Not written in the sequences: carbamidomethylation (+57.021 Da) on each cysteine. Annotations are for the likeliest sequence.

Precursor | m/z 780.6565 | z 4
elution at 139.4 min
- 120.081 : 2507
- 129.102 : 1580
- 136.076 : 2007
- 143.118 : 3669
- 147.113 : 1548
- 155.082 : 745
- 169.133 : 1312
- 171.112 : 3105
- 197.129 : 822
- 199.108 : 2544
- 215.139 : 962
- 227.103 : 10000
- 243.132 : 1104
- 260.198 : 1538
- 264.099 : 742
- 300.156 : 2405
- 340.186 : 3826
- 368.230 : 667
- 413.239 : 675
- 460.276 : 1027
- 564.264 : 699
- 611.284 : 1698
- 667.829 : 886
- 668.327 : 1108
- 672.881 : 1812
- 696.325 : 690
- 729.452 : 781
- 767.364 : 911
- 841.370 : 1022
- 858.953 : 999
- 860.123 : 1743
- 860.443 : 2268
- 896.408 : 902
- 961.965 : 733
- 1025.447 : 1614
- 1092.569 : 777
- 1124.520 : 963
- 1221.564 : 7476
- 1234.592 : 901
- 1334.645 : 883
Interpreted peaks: 147.113 = y(1) +K; 260.198 = y(2) +L; 460.276 = y(4) +AE; 729.452 = y(7) +GVI; 672.881 = y(12)^2; 860.123 = y(26)^3; 171.112 = b(2) +GL; 300.156 = b(3) +E; 413.239 = b(4) +L; 129.102 = y(1)-H2O; 860.443 = y(17)-H2O^2; 143.118 = a(2); 340.186 = int. LEP; 120.081 = immonium F
Shortlist:
1. GLELEPGAGLFVAQAGGADPDKFQGVIAELK with a sodium ion in place of a proton (+21.982 Da); the site is not settled: possible
Observed mass: 3118.597 Da

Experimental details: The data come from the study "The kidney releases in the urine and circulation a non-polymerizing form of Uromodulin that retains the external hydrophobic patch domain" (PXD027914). The sample was prepared from Homo sapiens. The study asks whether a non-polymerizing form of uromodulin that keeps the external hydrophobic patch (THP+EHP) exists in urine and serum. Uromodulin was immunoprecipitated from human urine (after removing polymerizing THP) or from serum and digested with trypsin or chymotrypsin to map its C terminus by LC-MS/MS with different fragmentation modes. Sample conditions: material: urine; method: Orbitrap Exploris 480, FAIMS 3 compensation voltages, 180 min gradient. The proteins were cleaved with trypsin. Fragmentation = HCD.